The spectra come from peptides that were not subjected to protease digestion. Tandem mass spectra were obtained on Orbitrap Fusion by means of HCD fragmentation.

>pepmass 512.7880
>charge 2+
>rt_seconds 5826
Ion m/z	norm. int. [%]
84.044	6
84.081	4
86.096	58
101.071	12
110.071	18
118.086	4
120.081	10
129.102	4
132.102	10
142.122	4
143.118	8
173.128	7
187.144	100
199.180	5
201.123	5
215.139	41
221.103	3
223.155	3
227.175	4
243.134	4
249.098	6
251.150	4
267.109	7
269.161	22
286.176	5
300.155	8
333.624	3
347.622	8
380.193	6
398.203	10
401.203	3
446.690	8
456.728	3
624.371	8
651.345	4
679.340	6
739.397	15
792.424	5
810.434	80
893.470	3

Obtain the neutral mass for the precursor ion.
1023.561 Da = 2 × (m/z − 1.00728).

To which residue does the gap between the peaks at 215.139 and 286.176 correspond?
The gap comes to 71.037. The residue that fits is alanine (A), residue mass 71.037.

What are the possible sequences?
{"TLADLIEHI": 0.99}

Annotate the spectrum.
84.044 E-H2O immonium; 86.096 L/I immonium; 110.071 H immonium; 132.102 y1; 187.144 a2; 199.180 int(LI-CO); 215.139 b2; 227.175 int(LI); 243.134 int(IE); 249.098 int(EH-H2O); 251.150 y2-H2O; 267.109 int(EH); 269.161 y2; 286.176 b3; 300.155 int(LAD); 380.193 y3-H2O; 398.203 y3; 401.203 b4; 624.371 y5; 739.397 y6; 792.424 y7-H2O; 810.434 y7; 893.470 b8

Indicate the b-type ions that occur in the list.
b2, b3, b4 and b8.

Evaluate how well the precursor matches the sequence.
The theoretical value, m/z 512.7873, yields a relative error of +1.4 ppm.

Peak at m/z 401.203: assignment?
What appears at m/z 401.203 is b4, namely the first 4 residues (TLAD), charge 1+.

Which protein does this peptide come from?
Juxtaposed with another zinc finger protein 1 (JAZF1, Q86VZ6), residues 25 to 33.